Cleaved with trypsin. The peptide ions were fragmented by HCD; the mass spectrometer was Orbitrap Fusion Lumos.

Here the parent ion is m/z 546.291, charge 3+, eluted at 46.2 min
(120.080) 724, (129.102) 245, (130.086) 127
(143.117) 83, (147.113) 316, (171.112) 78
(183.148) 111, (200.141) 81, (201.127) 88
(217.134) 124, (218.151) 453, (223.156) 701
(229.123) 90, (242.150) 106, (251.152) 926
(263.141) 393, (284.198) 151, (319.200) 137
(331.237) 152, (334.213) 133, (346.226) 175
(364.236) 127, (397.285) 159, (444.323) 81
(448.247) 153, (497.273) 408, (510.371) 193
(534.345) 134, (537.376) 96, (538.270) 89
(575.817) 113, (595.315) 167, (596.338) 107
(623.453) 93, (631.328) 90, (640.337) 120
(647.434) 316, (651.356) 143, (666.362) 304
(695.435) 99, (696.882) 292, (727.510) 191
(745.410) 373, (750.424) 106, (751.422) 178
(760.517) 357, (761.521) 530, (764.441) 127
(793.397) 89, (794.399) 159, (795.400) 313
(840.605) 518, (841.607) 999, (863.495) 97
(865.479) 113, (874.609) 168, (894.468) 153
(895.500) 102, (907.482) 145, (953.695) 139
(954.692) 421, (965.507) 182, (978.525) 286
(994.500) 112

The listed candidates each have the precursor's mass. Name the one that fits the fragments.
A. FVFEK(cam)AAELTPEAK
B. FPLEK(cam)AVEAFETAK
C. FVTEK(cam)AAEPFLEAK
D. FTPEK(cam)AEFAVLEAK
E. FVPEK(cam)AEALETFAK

B.

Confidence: strong, 90%
Fragment assignments: 120.080: imm(F), 218.151: y2, 497.273: y13^3, 745.410: y13^2, 147.113: y1, 795.400: y7, 666.362: y6, 696.882: y12^2, 965.507: y9, 595.315: y5, 894.468: y8, 448.247: y4, 319.200: y3, 130.086: y1-NH3, 217.134: a2, 640.337: y11^2, 575.817: y10^2, 631.328: y11-H2O^2, 201.127: y2-NH3, 200.141: y2-H2O